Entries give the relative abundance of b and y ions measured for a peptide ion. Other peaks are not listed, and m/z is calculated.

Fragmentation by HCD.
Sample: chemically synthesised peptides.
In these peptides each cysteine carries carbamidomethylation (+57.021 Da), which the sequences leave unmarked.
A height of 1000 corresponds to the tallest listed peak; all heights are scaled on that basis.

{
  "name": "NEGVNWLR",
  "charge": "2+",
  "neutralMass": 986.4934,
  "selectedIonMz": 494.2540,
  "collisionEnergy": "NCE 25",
  "ions": {"175.119": [90, "y1"], "244.093": [420, "b2"], "288.203": [100, "y2"], "301.114": [160, "b3"], "400.183": [50, "b4"], "437.233": [30, "y7++"], "474.282": [110, "y3"], "588.325": [430, "y4"], "687.394": [110, "y5"], "744.415": [1000, "y6"], "873.458": [40, "y7"]}
}

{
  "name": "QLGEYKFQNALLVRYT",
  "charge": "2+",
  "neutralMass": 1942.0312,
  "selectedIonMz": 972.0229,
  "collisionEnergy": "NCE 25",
  "ions": {"428.214": [250, "b4"], "439.230": [750, "y3"], "538.298": [500, "y4"], "651.382": [500, "y5"], "758.420": [500, "y12++"], "830.962": [500, "b14++"], "851.452": [750, "y14++"], "912.494": [500, "b15++"], "949.547": [500, "y8"], "1077.605": [500, "y9"], "1224.674": [1000, "y10"], "1352.769": [500, "y11"], "1515.832": [250, "y12"]}
}

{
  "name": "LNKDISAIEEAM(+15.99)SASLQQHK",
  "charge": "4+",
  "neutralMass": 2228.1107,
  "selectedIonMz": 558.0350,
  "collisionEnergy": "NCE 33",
  "ions": {"147.113": [590, "y1"], "228.134": [210, "b2"], "284.172": [320, "y2"], "356.229": [50, "b3"], "370.706": [50, "y6++"], "412.230": [100, "y3"], "449.741": [240, "y8++"], "471.256": [270, "b4"], "520.256": [60, "y14+++"], "523.258": [550, "y9++"], "540.289": [460, "y4"], "558.777": [690, "y10++"], "584.340": [100, "b5"], "623.298": [260, "y11++"], "653.373": [420, "y5"], "671.372": [180, "b6"], "687.820": [450, "y12++"], "740.405": [960, "y6"], "742.409": [1000, "b7"], "745.364": [70, "b14++"], "779.880": [180, "y14++"], "811.442": [480, "y7"], "898.474": [900, "y8"], "1045.510": [220, "y9"], "1116.547": [170, "y10"]}
}

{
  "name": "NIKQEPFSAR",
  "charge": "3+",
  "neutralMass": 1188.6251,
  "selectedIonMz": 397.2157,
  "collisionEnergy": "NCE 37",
  "ions": {"175.119": [650, "y1"], "246.156": [140, "y2"], "289.158": [80, "y5++"], "333.188": [1000, "y3"], "356.229": [110, "b3"], "480.257": [690, "y4"], "484.288": [220, "b4"], "577.309": [570, "y5"], "613.330": [100, "b5"]}
}

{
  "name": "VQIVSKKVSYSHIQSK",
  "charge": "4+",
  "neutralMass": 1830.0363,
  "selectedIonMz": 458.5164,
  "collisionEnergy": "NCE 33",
  "ions": {"147.113": [1000, "y1"], "228.134": [792, "b2"], "234.145": [444, "y2"], "306.677": [250, "y5++"], "341.218": [111, "b3"], "350.193": [125, "y6++"], "362.203": [306, "y3"], "431.725": [83, "y7++"], "464.593": [319, "y12+++"], "497.616": [625, "y13+++"], "524.775": [194, "y9++"], "535.310": [542, "y14+++"], "577.997": [56, "y15+++"], "588.822": [444, "y10++"], "612.346": [292, "y5"], "652.870": [194, "y11++"], "696.386": [694, "y12++"], "699.378": [292, "y6"], "745.920": [458, "y13++"], "802.462": [69, "y14++"], "862.442": [139, "y7"], "949.474": [361, "y8"], "1048.542": [222, "y9"], "1176.637": [69, "y10"]}
}

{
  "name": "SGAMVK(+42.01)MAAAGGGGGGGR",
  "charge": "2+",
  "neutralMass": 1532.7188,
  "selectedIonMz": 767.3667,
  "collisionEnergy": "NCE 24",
  "ions": {"216.098": [170, "b3"], "347.138": [250, "b4"], "446.207": [290, "b5"], "517.248": [270, "y7"], "544.767": [60, "y13++"], "574.269": [810, "y8"], "594.301": [80, "y14++"], "616.312": [400, "b6"], "645.306": [680, "y9"], "695.340": [60, "y16++"], "716.343": [600, "y10"], "747.353": [310, "b7"], "787.381": [790, "y11"], "818.390": [230, "b8"], "889.427": [340, "b9"], "918.421": [960, "y12"], "960.464": [250, "b10"], "1088.527": [1000, "y13"], "1187.595": [230, "y14"]}
}

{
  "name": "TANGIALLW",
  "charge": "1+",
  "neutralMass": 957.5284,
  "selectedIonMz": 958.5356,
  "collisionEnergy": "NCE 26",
  "ions": {"173.092": [20, "b2"], "205.097": [40, "y1"], "287.135": [30, "b3"], "318.181": [160, "y2"], "344.156": [190, "b4"], "431.265": [20, "y3"], "457.241": [290, "b5"], "502.302": [160, "y4"], "528.278": [490, "b6"], "641.362": [1000, "b7"], "672.408": [30, "y6"], "754.446": [700, "b8"], "786.451": [50, "y7"]}
}

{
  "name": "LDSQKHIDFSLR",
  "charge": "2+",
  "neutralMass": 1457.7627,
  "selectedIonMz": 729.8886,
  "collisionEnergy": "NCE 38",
  "ions": {"175.119": [450, "y1"], "229.118": [440, "b2"], "288.203": [110, "y2"], "316.150": [60, "b3"], "375.235": [70, "y3"], "444.240": [220, "y7++"], "508.288": [50, "y8++"], "522.303": [800, "y4"], "572.304": [40, "b5"], "615.833": [90, "y10++"], "637.330": [460, "y5"], "673.347": [80, "y11++"], "709.363": [30, "b6"], "750.414": [600, "y6"], "822.447": [20, "b7"], "887.473": [1000, "y7"], "937.474": [30, "b8"], "1015.568": [260, "y8"], "1143.627": [30, "y9"], "1230.659": [40, "y10"], "1345.686": [30, "y11"]}
}

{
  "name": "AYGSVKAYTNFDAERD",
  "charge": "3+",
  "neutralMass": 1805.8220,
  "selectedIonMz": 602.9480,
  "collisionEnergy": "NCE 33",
  "ions": {"134.045": [90, "y1"], "235.108": [440, "b2"], "290.146": [160, "y2"], "292.129": [90, "b3"], "376.664": [50, "y6++"], "379.161": [50, "b4"], "419.188": [150, "y3"], "478.230": [20, "b5"], "490.226": [850, "y4"], "601.796": [20, "b11++"], "605.253": [1000, "y5"], "606.325": [100, "b6"], "665.307": [340, "y11++"], "677.362": [110, "b7"], "714.841": [100, "y12++"], "752.321": [520, "y6"], "758.357": [80, "y13++"], "786.868": [680, "y14++"], "840.425": [80, "b8"], "866.364": [300, "y7"], "868.400": [100, "y15++"], "941.473": [50, "b9"], "967.412": [310, "y8"], "1055.516": [110, "b10"], "1130.475": [370, "y9"], "1201.512": [510, "y10"], "1329.607": [80, "y11"]}
}

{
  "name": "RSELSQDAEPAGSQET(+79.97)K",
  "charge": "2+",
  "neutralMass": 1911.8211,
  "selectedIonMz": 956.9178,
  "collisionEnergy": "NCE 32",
  "ions": {"147.113": [70, "y1"], "328.127": [40, "y2"], "373.183": [60, "b3"], "457.169": [20, "y3"], "486.267": [60, "b4"], "573.299": [40, "b5"], "672.260": [40, "y5"], "701.358": [80, "b6"], "729.281": [110, "y6"], "816.385": [390, "b7"], "887.422": [120, "b8"], "897.371": [280, "y8"], "1016.464": [1000, "b9"], "1097.451": [90, "y10"], "1184.554": [190, "b11"], "1241.576": [80, "b12"], "1328.608": [90, "b13"], "1456.666": [90, "b14"], "1585.709": [110, "b15"]}
}

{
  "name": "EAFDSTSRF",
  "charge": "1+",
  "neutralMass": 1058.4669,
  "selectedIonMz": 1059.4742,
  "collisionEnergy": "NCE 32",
  "ions": {"201.087": [40, "b2"], "322.187": [30, "y2"], "409.219": [50, "y3"], "463.182": [50, "b4"], "550.214": [30, "b5"], "597.299": [1000, "y5"], "712.326": [30, "y6"], "894.395": [190, "b8"], "930.432": [140, "y8"]}
}